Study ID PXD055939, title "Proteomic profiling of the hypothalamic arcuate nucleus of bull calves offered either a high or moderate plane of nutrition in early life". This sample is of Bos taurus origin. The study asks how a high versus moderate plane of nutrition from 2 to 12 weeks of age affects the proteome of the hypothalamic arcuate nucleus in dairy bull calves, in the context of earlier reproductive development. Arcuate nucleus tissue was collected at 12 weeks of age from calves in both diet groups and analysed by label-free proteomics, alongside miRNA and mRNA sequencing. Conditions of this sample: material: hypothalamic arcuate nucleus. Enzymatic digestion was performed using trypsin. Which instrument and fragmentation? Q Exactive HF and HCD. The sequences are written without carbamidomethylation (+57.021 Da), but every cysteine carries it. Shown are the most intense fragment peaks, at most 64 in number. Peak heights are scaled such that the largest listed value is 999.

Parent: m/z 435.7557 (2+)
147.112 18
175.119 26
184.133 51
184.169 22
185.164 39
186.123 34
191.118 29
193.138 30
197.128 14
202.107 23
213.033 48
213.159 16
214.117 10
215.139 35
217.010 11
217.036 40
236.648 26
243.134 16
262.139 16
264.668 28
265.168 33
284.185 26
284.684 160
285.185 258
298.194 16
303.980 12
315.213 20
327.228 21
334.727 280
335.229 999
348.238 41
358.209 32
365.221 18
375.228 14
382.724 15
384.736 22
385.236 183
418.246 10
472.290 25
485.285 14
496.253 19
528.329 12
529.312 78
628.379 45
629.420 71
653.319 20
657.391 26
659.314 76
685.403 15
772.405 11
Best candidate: ELVGPVTR (high, 90%)
Explained intensity: 9%
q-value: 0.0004
Organism: Bos taurus
Neutral mass: 869.497 Da
Stretches of unproven order: E1-L2, P5-T7
Identified fragments:
y1 175.119
y4 472.290
y4^2 236.648
y5 529.312
y6 628.379
b2 243.134
y3-NH3 358.209
a2 215.139